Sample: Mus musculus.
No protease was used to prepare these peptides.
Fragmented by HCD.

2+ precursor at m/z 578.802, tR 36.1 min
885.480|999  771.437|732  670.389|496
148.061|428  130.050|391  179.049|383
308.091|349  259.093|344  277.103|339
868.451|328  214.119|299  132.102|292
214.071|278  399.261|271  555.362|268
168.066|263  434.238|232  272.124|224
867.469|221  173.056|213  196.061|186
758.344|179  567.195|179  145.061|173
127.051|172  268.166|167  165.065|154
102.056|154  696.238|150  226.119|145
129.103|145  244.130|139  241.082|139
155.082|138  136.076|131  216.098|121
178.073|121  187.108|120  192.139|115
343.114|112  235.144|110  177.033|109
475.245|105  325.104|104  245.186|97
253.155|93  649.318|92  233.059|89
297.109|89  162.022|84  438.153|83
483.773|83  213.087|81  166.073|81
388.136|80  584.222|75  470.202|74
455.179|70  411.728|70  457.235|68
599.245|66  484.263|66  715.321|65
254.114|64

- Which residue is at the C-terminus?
  Leucine or isoleucine, symbol L/I.

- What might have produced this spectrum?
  {"GDVNTDRPGLL": 0.99}

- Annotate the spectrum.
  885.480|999[y8]  771.437|732[y7]  670.389|496[y6]
148.061|428[?]  130.050|391[?]  179.049|383[?]
308.091|349[?]  259.093|344[?]  277.103|339[?]
868.451|328[y8-NH3]  214.119|299[int VN]  132.102|292[y1]
214.071|278[?]  399.261|271[y4]  555.362|268[y5]
168.066|263[?]  434.238|232[y8-H2O++]  272.124|224[b3]
867.469|221[y8-H2O]  173.056|213[b2]  196.061|186[?]
758.344|179[b7]  567.195|179[?]  145.061|173[a2]
127.051|172[?]  268.166|167[int PGL]  165.065|154[?]
102.056|154[?]  696.238|150[?]  226.119|145[?]
129.103|145[?]  244.130|139[a3]  241.082|139[?]
155.082|138[int PG]  136.076|131[?]  216.098|121[int NT]
178.073|121[?]  187.108|120[?]  192.139|115[?]
343.114|112[?]  235.144|110[?]  177.033|109[?]
475.245|105[?]  325.104|104[?]  245.186|97[y2]
253.155|93[?]  649.318|92[?]  233.059|89[?]
297.109|89[?]  162.022|84[?]  438.153|83[?]
483.773|83[y9-H2O++]  213.087|81[?]  166.073|81[?]
388.136|80[?]  584.222|75[?]  470.202|74[?]
455.179|70[?]  411.728|70[?]  457.235|68[?]
599.245|66[?]  484.263|66[y9-NH3++]  715.321|65[?]
254.114|64[b3-H2O]